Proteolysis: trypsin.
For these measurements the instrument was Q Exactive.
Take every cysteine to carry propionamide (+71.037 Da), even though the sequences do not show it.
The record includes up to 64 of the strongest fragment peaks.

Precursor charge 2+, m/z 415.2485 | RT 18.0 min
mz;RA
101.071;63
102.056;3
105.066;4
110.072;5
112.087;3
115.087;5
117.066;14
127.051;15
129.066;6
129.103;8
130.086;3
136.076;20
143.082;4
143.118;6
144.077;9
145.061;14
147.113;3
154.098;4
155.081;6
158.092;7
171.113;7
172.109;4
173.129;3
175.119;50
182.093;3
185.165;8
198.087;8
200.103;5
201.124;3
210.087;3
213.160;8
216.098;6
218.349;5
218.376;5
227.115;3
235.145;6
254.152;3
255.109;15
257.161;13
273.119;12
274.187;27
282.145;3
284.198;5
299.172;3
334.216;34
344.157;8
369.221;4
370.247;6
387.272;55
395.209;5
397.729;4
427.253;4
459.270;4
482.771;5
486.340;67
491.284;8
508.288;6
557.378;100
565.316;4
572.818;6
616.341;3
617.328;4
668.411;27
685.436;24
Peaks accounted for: 175.119 (y1 +R), 274.187 (y2 +V), 387.272 (y3 +I), 486.340 (y4 +V), 557.378 (y5 +A), 685.436 (y6 +Q), 145.061 (b2 +GS), 273.119 (b3 +Q), 344.157 (b4 +A), 158.092 (y1-NH3), 257.161 (y2-NH3), 370.247 (y3-NH3), 668.411 (y6-NH3), 127.051 (b2-H2O), 255.109 (b3-H2O), 117.066 (a2), 143.118 (internal-AV-CO), 171.113 (internal-AV), 172.109 (internal-QA-CO), 185.165 (internal-VI-CO), 198.087 (internal-SQ-H2O), 200.103 (internal-QA), 213.160 (internal-VI), 216.098 (internal-SQ), 284.198 (internal-AVI), 299.172 (internal-QAV), 101.071 (Q immonium), 112.087 (R-NH3 immonium)
Peptide candidates:
#1 GSQAVIVR [99%]
Modified residues: none | Monoisotopic mass: 828.4818 Da | Error: +0.8 ppm | Intensity explained: 73% | Backbone bonds with an ion: 6 of 7 | Measured neutral mass: 828.482 Da | Cleavage: one end was not made by the enzyme | Residues whose order the peaks leave open: G1-S2